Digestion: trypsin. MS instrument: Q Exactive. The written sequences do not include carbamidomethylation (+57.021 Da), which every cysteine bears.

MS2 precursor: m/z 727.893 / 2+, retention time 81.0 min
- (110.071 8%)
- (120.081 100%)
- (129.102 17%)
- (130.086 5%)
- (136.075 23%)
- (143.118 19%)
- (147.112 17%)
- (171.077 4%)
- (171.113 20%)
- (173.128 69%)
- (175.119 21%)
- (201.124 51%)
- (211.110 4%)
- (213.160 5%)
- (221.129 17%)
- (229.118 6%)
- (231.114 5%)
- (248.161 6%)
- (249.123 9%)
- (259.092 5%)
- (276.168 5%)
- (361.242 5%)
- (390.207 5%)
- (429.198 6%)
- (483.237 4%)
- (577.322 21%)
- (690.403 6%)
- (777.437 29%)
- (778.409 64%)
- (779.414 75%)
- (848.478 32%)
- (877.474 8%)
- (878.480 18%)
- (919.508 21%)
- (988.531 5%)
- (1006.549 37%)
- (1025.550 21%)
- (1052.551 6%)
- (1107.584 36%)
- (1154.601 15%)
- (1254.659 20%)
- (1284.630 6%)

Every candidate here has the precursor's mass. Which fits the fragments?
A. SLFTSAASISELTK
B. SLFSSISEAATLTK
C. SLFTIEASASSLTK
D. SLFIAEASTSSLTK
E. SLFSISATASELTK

A: SLFTSAASISELTK.

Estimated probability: 0.99
Labelled peaks:
- 120.08: immonium F
- 129.10: y1-H2O
- 130.09: y1-NH3
- 147.11: y1
- 173.13: a2
- 201.12: b2
- 221.13: int FT-CO
- 231.11: int FT-H2O
- 248.16: y2
- 249.12: int FT
- 361.24: y3
- 577.32: y5
- 690.40: y6
- 777.44: y7
- 848.48: y8
- 919.51: y9
- 988.53: y10-H2O
- 1006.55: y10
- 1107.58: y11
- 1254.66: y12